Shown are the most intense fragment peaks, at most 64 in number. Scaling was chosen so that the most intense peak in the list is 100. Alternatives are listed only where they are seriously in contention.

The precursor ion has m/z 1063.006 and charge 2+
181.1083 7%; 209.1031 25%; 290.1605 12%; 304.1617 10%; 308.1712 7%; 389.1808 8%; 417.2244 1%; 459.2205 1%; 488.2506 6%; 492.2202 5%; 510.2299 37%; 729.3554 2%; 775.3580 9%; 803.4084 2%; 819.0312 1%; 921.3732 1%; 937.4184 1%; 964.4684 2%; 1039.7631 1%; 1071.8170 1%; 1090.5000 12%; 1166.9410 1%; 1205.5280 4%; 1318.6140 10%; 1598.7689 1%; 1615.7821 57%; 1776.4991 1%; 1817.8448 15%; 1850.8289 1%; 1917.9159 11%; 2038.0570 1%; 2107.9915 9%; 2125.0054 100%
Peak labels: 304.1617 [y2], 775.3580 [y6], 1090.5000 [y9], 1205.5280 [y10], 1318.6140 [y11], 1615.7821 [y14], 1817.8448 [y16], 209.1031 [b2], 308.1712 [b3], 510.2299 [b5], 290.1605 [b3-H2O], 492.2202 [b5-H2O], 181.1083 [a2], 2125.0054 [parent]
Peptide call: HAVSDPSILDSLDLNEDER
Chance of being right: 0.90
Theoretical neutral mass: 2123.9971 Da
Matched intensity: 85%
Bond coverage: 8 of 18
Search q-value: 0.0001
Protein match: Eukaryotic translation initiation factor 2 subunit 1 (Eif2s1, Q6ZWX6)

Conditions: Material from Mus musculus was analysed. Experimental condition: material: RNA pull-down eluate from differentiated neuronal cell lysate; extract: desthiobiotinylated RNA affinity purification. Protein digestion was performed with trypsin. Instrument: Q Exactive HF. The software merged each recognised isotope cluster into one peak at charge 1.